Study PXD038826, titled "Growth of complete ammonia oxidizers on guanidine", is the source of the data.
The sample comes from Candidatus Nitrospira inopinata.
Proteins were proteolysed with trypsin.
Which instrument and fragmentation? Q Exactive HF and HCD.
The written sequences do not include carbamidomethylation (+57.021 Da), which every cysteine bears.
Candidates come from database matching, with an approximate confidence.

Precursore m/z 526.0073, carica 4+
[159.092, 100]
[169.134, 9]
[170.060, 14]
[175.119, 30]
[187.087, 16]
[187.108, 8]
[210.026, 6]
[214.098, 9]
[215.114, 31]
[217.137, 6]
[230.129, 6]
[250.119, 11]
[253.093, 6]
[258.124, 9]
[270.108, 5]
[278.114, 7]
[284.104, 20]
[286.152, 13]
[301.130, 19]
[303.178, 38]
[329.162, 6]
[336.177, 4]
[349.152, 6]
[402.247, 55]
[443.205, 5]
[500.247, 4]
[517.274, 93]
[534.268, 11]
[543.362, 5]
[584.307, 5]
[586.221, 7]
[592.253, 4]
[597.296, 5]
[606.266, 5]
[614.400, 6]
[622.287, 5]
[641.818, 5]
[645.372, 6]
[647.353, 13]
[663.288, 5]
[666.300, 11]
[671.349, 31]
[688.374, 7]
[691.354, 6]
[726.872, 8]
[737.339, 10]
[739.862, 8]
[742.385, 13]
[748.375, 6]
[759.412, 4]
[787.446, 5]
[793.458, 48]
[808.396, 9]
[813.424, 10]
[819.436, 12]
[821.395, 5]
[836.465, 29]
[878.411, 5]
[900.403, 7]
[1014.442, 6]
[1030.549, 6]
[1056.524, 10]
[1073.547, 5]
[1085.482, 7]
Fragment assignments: 175.119 is y1 +R; 303.178 is y2 +Q; 402.247 is y3 +V; 517.274 is y4 +D; 688.374 is y5 +K(carb); 230.129 is y5+++; 759.412 is y6 +A; 1073.547 is y9 +GWA; 748.375 is y13++; 329.162 is b3 +AAW; 443.205 is b4 +N; 606.266 is b5 +Y; 1085.482 is b10; 286.152 is y2-NH3; 500.247 is y4-NH3; 671.349 is y5-NH3; 336.177 is y5-NH3++; 742.385 is y6-NH3; 813.424 is y7-NH3; 1056.524 is y9-NH3; 597.296 is y10-NH3++; 739.862 is y13-NH3++; 821.395 is y14-NH3++; 878.411 is y15-NH3++; 663.288 is b12-NH3++; 250.119 is internal NY-CO; 253.093 is internal DH; 258.124 is internal AW; 278.114 is internal NY; 301.130 is internal WN; 349.152 is internal NYA; 159.092 is imm(W)
Peptide: AAWNYAVDHGWAAK(carb)DVQR (0.85)
Molecular formula: C94H133N29O27; Bonds covered: 11 of 17; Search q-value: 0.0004; Taxon: Candidatus Nitrospira